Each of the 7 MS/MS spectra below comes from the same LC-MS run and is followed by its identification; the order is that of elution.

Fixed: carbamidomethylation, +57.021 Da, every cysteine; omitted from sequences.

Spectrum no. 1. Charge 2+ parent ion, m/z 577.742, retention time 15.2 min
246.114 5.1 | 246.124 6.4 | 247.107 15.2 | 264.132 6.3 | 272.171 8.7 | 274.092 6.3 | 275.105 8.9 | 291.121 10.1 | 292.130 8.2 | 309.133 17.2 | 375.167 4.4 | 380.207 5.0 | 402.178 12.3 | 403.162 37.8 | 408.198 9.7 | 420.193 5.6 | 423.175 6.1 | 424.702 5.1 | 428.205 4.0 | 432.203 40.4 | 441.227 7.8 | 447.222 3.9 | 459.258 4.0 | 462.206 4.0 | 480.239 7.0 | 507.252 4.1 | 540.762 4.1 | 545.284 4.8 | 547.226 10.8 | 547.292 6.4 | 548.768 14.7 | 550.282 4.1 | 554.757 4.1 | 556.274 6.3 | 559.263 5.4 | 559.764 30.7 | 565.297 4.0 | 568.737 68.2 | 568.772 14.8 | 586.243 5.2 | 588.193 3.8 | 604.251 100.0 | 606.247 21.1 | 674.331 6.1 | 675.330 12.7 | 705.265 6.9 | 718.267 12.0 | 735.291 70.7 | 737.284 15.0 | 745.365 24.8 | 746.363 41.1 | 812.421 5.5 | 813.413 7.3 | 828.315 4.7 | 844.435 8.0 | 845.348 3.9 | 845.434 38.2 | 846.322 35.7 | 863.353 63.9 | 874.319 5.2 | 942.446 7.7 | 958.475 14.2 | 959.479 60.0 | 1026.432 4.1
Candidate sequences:
1. QYQMGDCPR: 99%
Molecular formula: C46H71N15O16S2; Intensity explained: 51%; Bonds covered: 7 of 8; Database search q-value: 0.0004; Measured neutral mass: 1153.469 Da; Order not shown by the fragments: P8-R9
Matched peaks: a2 264.132; y2 272.171; b2-NH3 275.105; b2 292.130; b3-H2O 402.178; b3-NH3 403.162; b3 420.193; y7-H2O^2 423.175; y3 432.203; y4 547.226; precursor-H2O^2 568.737; y5-H2O 586.243; y5 604.251; b6-H2O 705.265; y6-NH3 718.267; y6 735.291; y7-H2O 845.348; y7-NH3 846.322; y7 863.353; y8 1026.432
Looks chimeric with: GHNVAESPWR/2 at m/z 576.78, with b3 309.133; b4 408.198; y4 545.284; y5 674.331; y6 745.365; y7 844.435; y8 958.475

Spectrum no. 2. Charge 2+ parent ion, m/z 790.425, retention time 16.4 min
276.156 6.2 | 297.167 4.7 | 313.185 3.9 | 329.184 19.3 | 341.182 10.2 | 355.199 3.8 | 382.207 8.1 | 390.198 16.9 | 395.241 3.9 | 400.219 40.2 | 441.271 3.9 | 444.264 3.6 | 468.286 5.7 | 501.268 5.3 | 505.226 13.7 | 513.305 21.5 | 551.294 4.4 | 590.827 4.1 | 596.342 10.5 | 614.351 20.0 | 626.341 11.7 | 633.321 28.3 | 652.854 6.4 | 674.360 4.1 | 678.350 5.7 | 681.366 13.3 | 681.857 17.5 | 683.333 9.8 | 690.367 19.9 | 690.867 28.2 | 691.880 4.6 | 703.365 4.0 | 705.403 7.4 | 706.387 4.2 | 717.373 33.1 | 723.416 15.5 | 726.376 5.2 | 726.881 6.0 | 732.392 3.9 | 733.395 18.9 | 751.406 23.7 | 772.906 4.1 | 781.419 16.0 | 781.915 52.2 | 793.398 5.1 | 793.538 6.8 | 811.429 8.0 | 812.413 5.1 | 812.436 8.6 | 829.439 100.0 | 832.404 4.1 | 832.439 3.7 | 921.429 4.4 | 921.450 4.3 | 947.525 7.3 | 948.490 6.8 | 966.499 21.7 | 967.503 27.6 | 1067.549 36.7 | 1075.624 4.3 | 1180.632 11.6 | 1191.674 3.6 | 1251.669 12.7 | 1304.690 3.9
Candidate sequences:
1. SLQALTHPVKDNEK: 99%
Molecular formula: C68H114N20O23; Intensity explained: 81%; Bonds covered: 12 of 13; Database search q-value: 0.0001; Measured neutral mass: 1578.835 Da; Order not shown by the fragments: S1-L2
Matched peaks: y2 276.156; LQA internal 313.185; b3 329.184; b4-H2O 382.207; y3 390.198; b4 400.219; y4 505.226; b5 513.305; y10^2 590.827; b6-H2O 596.342; b6 614.351; y11^2 626.341; y5 633.321; b12^2 652.854; y12-H2O^2 681.366; y12-NH3^2 681.857; PVKDNE internal 683.333; y12^2 690.367; y12^2 13C 690.867; b13^2 717.373; a7 723.416; y6 732.392; b7-H2O 733.395; b7 751.406; precursor-H2O^2 781.419; precursor-NH3^2 781.915; y7-H2O 811.429; y7-NH3 812.413; y7 829.439; b9 947.525; y8-H2O 948.490; y8 966.499; y9 1067.549; b10 1075.624; y10 1180.632; y11 1251.669; b12 1304.690

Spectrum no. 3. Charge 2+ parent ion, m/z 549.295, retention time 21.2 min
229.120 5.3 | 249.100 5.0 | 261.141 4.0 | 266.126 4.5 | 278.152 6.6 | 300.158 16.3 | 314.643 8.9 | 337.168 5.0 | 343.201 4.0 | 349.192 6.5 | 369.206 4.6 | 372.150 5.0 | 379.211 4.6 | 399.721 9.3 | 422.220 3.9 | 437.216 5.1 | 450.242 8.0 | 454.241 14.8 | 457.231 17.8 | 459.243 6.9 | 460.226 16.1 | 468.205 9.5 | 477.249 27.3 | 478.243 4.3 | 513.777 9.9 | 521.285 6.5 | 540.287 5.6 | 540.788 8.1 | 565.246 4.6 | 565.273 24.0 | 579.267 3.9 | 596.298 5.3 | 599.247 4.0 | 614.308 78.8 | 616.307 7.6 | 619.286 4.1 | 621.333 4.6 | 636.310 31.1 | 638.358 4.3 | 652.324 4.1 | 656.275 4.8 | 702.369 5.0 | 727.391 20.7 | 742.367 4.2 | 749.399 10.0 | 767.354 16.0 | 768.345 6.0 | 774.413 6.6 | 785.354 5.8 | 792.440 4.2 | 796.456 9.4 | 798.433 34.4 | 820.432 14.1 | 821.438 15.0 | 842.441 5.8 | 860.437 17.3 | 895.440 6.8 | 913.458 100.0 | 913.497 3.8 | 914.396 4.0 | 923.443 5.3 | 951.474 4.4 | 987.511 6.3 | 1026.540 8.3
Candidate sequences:
1. AIDAIHQAMK: 99%
Molecular formula: C47H80N14O14S; Intensity explained: 61%; Bonds covered: 9 of 9; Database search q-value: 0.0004; Measured neutral mass: 1096.575 Da; Order not shown by the fragments: none
Matched peaks: ID internal 229.120; HQ internal 266.126; y2 278.152; b3 300.158; y3 349.192; IHQ internal 379.211; y7^2 399.721; DAIH internal 437.216; y8^2 457.231; y4-H2O 459.243; y4-NH3 460.226; HQAM internal 468.205; y4 477.249; y9^2 513.777; precursor-H2O^2 540.287; precursor-NH3^2 540.788; y5 614.308; b6 621.333; y6 727.391; b7 749.399; a8 792.440; y7 798.433; b8 820.432; y8-H2O 895.440; y8 913.458; b9 951.474; y9 1026.540

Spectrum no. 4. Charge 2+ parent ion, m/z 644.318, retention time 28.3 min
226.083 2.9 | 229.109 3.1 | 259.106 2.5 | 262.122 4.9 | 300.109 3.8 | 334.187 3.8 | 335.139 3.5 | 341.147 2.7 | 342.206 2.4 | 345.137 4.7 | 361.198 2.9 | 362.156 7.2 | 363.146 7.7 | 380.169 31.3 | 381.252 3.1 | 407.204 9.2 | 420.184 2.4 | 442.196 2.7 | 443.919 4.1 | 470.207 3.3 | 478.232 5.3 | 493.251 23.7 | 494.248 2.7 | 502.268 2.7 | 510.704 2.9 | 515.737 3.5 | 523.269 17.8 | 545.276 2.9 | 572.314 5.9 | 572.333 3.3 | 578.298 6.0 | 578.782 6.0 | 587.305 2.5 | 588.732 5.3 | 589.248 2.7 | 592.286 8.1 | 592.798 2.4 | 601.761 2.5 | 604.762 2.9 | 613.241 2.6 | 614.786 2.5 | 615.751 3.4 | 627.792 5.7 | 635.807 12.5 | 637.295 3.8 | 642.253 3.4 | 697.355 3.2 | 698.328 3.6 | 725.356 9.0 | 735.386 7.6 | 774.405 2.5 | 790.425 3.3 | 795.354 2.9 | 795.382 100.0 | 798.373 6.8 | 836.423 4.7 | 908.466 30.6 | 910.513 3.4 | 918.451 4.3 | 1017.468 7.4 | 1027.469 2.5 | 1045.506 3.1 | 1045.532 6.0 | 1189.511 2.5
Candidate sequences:
1. NQHLPSLCYR: 99%
Molecular formula: C55H86N18O16S; Intensity explained: 57%; Bonds covered: 6 of 9; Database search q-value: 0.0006; Measured neutral mass: 1286.621 Da; Order not shown by the fragments: S6-L7, C8-R10
Matched peaks: b2-NH3 226.083; b3-H2O 362.156; b3-NH3 363.146; b3 380.169; b4 493.251; y8^2 523.269; y9-H2O^2 578.298; y9-NH3^2 578.782; y9^2 587.305; precursor-NH3^2 635.807; y5 698.328; b7 790.425; y6 795.382; y7 908.466; y8 1045.532

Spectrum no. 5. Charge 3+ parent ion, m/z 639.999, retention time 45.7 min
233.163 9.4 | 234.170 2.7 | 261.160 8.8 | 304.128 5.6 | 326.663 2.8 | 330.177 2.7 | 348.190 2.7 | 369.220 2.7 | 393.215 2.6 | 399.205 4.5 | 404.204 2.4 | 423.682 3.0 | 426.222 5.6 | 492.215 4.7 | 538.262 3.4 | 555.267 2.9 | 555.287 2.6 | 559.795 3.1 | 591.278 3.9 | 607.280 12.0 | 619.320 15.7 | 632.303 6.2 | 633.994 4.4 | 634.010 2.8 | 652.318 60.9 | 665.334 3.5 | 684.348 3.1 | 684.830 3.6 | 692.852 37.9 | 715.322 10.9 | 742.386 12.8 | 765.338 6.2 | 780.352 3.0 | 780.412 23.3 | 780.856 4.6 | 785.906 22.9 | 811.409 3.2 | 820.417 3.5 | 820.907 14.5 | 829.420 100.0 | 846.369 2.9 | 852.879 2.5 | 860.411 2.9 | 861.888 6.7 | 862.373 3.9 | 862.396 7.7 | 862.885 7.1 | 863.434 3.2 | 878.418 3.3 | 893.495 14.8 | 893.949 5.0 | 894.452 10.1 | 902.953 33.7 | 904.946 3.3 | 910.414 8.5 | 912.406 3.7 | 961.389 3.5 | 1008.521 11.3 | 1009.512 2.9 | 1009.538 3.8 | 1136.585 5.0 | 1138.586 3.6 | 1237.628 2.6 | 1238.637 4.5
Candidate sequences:
1. IFSSVFTQDLKPENHR: 99%
Molecular formula: C86H132N24O26; Intensity explained: 73%; Bonds covered: 13 of 15; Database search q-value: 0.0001; Measured neutral mass: 1916.975 Da; Order not shown by the fragments: N14-R16
Matched peaks: a2 233.163; b2 261.160; y5^2 326.663; b3-H2O 330.177; b3 348.190; y3 426.222; y4 555.267; y9-H2O^2 559.795; y10^2 619.320; precursor-H2O^3 633.994; y5 652.318; y11-NH3^2 684.348; y11^2 692.852; y12^2 742.386; y6 780.412; y13^2 785.906; y14-H2O^2 820.417; y14-NH3^2 820.907; y14^2 829.420; b15-H2O^2 863.434; y7 893.495; y15-H2O^2 893.949; y15-NH3^2 894.452; y15^2 902.953; y8 1008.521; y9 1136.585; b10 1138.586; y10 1237.628

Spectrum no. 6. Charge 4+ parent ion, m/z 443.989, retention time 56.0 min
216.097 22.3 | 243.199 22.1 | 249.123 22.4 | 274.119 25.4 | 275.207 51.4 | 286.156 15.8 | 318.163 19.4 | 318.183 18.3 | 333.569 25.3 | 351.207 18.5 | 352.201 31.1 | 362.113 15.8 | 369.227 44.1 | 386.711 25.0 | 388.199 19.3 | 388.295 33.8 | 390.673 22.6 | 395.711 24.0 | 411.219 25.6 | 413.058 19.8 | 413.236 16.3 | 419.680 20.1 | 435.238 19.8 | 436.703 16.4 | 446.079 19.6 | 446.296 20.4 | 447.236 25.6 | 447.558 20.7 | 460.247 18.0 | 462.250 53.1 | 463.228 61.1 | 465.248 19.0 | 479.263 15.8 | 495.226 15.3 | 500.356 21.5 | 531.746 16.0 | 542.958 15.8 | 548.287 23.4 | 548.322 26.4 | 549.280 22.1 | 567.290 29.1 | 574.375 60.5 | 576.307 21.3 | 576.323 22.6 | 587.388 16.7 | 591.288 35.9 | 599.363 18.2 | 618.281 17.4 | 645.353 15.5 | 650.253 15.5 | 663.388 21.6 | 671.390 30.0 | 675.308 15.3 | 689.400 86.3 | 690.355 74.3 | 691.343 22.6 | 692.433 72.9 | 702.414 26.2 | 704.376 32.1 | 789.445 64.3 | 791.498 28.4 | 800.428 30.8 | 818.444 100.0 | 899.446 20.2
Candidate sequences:
1. QLTHLNTFEDWLKK: 90%
Molecular formula: C82H125N21O23; Intensity explained: 38%; Bonds covered: 5 of 13; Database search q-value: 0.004; Measured neutral mass: 1771.927 Da; Order not shown by the fragments: Q1-F8
Matched peaks: y2 275.207; LTH internal 352.201; y3 388.295; b7-H2O^2 395.711; b4-H2O 462.250; b4-NH3 463.228; y4 574.375; b5-NH3 576.307; b10-H2O^2 591.288; y5-H2O 671.390; y5 689.400; b6-NH3 690.355; y6-H2O 800.428; y6 818.444

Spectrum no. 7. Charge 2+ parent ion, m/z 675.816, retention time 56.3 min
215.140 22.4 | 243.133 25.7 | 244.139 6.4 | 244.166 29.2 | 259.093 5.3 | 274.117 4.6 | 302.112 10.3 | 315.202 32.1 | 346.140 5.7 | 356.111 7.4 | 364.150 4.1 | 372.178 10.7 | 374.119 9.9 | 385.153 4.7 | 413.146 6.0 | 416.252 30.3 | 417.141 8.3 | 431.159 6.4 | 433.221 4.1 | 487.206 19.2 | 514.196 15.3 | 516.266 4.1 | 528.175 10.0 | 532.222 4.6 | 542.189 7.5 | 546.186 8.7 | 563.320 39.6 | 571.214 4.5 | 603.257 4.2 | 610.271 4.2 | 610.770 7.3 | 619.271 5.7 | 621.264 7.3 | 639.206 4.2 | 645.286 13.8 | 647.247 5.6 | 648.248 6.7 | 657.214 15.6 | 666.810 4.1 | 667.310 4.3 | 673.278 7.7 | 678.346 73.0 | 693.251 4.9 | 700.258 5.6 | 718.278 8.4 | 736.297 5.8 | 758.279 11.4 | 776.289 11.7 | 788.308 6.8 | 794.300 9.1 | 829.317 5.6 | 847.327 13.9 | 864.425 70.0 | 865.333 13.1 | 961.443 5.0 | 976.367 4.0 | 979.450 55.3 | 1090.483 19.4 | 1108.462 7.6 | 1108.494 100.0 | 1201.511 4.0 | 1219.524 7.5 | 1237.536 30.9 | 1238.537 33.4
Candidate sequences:
1. LEEDWDFTAPK: 99%
Molecular formula: C62H87N13O21; Intensity explained: 77%; Bonds covered: 9 of 10; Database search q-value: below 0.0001; Measured neutral mass: 1349.617 Da; Order not shown by the fragments: P10-K11
Matched peaks: a2 215.140; b2 243.133; y2 244.166; EE internal 259.093; DW-CO internal 274.117; DW internal 302.112; y3 315.202; DFT-H2O internal 346.140; EED-H2O internal 356.111; DFT internal 364.150; b3 372.178; EED internal 374.119; EDW-H2O internal 413.146; y4 416.252; DWD internal 417.141; EDW internal 431.159; b4 487.206; EDWD internal 546.186; y5 563.320; y10-H2O^2 610.271; y10^2 619.271; a5 645.286; precursor-H2O^2 666.810; precursor-H2O^2 13C 667.310; b5 673.278; y6 678.346; b6 788.308; y7 864.425; y8-H2O 961.443; y8 979.450; y9-H2O 1090.483; y9 1108.494; y10-H2O 1219.524; y10 1237.536; y10 13C 1238.537

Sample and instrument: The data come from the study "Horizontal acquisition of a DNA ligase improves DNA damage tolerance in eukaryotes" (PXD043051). The biological material was derived from Adineta vaga. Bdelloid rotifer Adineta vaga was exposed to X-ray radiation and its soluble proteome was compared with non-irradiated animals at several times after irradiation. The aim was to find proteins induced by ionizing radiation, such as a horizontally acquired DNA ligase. The enzyme used for digestion was trypsin. Measured on timsTOF Pro.